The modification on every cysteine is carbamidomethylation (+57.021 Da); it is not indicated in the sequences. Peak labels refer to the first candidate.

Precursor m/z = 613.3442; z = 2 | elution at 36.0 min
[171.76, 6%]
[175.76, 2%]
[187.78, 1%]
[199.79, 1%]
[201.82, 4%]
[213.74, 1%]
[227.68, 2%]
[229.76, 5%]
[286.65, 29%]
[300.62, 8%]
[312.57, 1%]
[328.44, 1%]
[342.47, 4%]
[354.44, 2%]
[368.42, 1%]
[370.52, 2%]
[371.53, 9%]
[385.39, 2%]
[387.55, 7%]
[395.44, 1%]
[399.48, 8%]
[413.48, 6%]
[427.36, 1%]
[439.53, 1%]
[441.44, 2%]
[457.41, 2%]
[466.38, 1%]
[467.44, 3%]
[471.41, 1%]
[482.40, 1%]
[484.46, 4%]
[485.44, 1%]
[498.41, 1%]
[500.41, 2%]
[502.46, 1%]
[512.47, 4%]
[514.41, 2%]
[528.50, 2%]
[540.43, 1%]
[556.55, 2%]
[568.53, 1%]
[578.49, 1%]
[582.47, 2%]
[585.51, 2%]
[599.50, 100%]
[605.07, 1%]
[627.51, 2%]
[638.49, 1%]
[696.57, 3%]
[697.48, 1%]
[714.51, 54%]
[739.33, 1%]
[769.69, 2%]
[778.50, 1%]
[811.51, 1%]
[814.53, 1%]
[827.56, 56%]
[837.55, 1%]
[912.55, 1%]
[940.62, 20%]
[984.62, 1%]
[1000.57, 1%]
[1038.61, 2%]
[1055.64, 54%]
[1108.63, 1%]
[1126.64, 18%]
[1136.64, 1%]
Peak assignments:
y3 387.55
y5 599.50
y5^2 300.62
y6 714.51
y7 827.56
y8 940.62
y9 1055.64
y9^2 528.50
y10 1126.64
b4 399.48
b5 512.47
b6 627.51
y5-17 582.47
a4 371.53
Ranking:
* VADLLDPDVLR - 99%
Modified residues: none; Calculated mass: 1224.6714 Da; Precursor mass error: +2.0 ppm

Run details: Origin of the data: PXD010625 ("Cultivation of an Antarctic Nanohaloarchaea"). Sample details: run type: fraction series; organism: Candidatus Nanohaloarchaeum antarcticus with Halorubrum lacusprofundi (enrichment co-culture); material: cells (whole cell protein extract); extract: SDS-PAGE gel slice, in-gel trypsin digest; fraction: gel slice 52-95 kDa. Digestion was done with trypsin. Mass spectrometer used: Orbitrap Fusion Lumos. Fragment masses are of low resolution, good to about 0.5 m/z.